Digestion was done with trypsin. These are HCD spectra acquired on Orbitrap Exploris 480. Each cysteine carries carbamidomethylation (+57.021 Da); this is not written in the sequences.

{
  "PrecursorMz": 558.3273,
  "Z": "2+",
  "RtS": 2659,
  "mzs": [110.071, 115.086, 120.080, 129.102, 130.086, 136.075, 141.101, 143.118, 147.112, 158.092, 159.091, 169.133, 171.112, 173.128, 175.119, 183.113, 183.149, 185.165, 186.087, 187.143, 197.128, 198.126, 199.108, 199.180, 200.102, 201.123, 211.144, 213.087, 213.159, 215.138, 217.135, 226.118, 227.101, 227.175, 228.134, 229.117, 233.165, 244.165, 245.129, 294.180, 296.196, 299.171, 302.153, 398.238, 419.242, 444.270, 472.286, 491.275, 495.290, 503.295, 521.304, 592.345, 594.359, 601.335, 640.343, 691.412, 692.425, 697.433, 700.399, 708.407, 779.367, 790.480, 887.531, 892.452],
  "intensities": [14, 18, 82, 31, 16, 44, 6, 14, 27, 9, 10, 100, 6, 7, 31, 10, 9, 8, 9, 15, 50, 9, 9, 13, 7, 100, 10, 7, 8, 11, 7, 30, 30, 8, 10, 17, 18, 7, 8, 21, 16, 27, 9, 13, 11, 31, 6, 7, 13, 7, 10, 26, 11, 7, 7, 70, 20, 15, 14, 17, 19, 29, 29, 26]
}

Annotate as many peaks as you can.
147.112	y_1
294.180	y_2
521.304	y_4
592.345	y_5
691.412	y_6
790.480	y_7
887.531	y_8
444.270	y_8++
229.117	b_2
129.102	y_1-H2O
130.086	y_1-NH3
503.295	y_4-H2O
201.123	a_2
296.196	internal PVV
299.171	internal VAQ
398.238	internal VVAQ
495.290	internal PVVAQ
594.359	internal PVVAQV
120.080	immonium F

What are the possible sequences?
DLPVVAQVFK
Assignment confidence: confident
Could also be: n/a